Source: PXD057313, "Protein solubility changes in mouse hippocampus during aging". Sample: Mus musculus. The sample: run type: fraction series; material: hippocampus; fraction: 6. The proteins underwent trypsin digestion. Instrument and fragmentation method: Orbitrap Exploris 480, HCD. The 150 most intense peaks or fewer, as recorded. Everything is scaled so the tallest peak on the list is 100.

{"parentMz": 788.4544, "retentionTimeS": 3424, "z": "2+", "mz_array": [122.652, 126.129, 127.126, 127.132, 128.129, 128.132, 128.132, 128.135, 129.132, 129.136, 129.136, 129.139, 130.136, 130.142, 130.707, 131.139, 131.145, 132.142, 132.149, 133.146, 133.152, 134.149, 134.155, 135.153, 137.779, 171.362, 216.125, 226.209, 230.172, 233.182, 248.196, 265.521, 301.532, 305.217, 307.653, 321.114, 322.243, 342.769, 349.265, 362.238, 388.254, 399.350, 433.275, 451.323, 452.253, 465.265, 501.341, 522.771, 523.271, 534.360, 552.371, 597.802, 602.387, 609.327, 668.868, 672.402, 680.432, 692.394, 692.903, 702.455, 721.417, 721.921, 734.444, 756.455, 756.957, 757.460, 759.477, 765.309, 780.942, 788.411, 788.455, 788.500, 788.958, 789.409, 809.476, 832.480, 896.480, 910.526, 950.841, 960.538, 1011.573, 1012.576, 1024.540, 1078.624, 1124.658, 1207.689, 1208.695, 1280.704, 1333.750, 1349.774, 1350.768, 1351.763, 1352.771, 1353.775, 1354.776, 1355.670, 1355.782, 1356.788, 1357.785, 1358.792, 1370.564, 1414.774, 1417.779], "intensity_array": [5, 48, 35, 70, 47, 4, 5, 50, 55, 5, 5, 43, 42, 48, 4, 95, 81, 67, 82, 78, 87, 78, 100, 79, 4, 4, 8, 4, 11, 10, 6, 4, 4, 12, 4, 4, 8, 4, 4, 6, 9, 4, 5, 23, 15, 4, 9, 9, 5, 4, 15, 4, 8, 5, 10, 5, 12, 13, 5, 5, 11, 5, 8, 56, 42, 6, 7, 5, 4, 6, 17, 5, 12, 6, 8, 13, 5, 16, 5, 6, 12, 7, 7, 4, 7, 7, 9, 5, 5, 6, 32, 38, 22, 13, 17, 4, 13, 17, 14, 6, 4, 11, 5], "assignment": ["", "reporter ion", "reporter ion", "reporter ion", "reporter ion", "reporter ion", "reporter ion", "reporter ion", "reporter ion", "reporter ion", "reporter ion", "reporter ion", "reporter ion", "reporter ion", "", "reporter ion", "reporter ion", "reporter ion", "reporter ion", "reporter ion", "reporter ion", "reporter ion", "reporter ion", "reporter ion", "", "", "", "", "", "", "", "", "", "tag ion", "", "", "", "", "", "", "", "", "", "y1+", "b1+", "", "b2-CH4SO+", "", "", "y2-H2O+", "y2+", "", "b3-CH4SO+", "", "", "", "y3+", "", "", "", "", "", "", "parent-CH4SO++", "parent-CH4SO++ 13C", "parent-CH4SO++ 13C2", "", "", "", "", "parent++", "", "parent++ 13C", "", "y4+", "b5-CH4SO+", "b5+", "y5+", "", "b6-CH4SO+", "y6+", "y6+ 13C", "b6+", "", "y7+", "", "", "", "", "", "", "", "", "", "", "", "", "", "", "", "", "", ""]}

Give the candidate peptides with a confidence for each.
(tmtpro)-M(ox)LTTEQTK(tmtpro) [99%]

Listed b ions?
b1, b5 and b6.

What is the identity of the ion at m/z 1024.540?
The annotation at m/z 1024.540 is b6+, which stands for the first 6 residues (MLTTEQ), charge 1+.